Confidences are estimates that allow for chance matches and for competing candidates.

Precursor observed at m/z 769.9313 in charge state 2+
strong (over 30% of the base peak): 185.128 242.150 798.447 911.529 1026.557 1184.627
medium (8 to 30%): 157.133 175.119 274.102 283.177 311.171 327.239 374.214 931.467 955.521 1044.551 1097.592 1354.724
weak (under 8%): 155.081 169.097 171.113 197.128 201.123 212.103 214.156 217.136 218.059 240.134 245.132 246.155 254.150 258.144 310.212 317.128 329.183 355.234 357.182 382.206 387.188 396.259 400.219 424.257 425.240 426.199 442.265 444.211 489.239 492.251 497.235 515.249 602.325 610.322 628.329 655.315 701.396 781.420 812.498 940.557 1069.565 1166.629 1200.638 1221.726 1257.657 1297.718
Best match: LAGISADLPVLDQAR (prob. 99%)
Modified residues: none
Elemental formula: C67H115N19O22
Intensity explained: 77%
Cleavages seen: 13 of 14
Protein match: Transcriptional regulator, TetR family (Rmet_4188, Q1LFM1)
Protein positions: 80-94
Residues whose order the peaks leave open: L1-A2
Fragment annotation: 175.12: y1; 246.16: y2; 374.21: y3; 489.24: y4; 602.33: y5; 701.40: y6; 798.45: y7; 911.53: y8; 1026.56: y9; 1097.59: y10; 1184.63: y11; 1297.72: y12; 1354.72: y13; 185.13: b2; 242.15: b3; 355.23: b4; 442.27: b5; 628.33: b7; 781.42: y7-17; 424.26: b5-18; 610.32: b7-18; 157.13: a2; 214.16: a3; 327.24: a4; 171.11: internal GI; 197.13: internal PV; 201.12: internal IS; 240.13: internal GIS-18; 258.14: internal GIS; 274.10: internal SAD; 310.21: internal LPV; 329.18: internal AGIS; 387.19: internal ISAD; 425.24: internal DLPV

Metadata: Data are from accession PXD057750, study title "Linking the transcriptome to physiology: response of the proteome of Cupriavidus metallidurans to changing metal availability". Sampled organism(s): Cupriavidus metallidurans CH34. Enzymatic digestion was performed using trypsin. Instrument used: Orbitrap Exploris 480. Fragmentation used: HCD.